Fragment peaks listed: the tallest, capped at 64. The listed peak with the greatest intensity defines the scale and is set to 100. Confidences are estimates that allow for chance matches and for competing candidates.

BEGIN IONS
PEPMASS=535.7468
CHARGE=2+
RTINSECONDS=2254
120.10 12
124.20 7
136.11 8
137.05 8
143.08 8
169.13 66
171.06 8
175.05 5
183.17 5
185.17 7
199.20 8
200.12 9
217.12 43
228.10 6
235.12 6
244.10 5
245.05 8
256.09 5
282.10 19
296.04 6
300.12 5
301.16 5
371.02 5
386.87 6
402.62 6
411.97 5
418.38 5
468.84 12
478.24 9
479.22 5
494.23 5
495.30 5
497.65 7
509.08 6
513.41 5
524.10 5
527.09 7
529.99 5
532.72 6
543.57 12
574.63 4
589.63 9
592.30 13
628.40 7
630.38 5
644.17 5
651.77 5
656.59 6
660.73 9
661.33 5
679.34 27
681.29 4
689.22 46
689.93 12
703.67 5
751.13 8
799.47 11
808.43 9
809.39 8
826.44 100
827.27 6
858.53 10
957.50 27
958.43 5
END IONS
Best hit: LMFSNC[Carbamidomethyl]YK[Label:13C(6)15N(2)]
Confidence: 0.99
Calculated mass: 1069.4816 Da
Explained intensity: 39%
Bonds covered: 5 of 7
Observed mass: 1069.479 Da
Assignments:
826.44,y6
217.12,a2
957.50,y7
679.34,y5
592.30,y4
120.10,imm. F
478.24,y3
808.43,y6-H2O
245.05,b2
136.11,imm. Y
827.27,y6 iso1
301.16,y2-NH3
958.43,y7 iso1
661.33,y5-H2O
300.12,y2-H2O

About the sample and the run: Organism(s): Homo sapiens. Conditions of this sample: strain: HEK293 Flp-In T-REx; material: whole cell lysate; medium: SILAC DMEM high glucose with 10% dialyzed FBS; time: 72 h after siRNA transfection; silac mix: TRABD siRNA versus non-targeting siRNA. enzyme=trypsin. Run on Orbitrap Ascend, fragmented with HCD. Expect fragment mass errors of up to 0.5 m/z.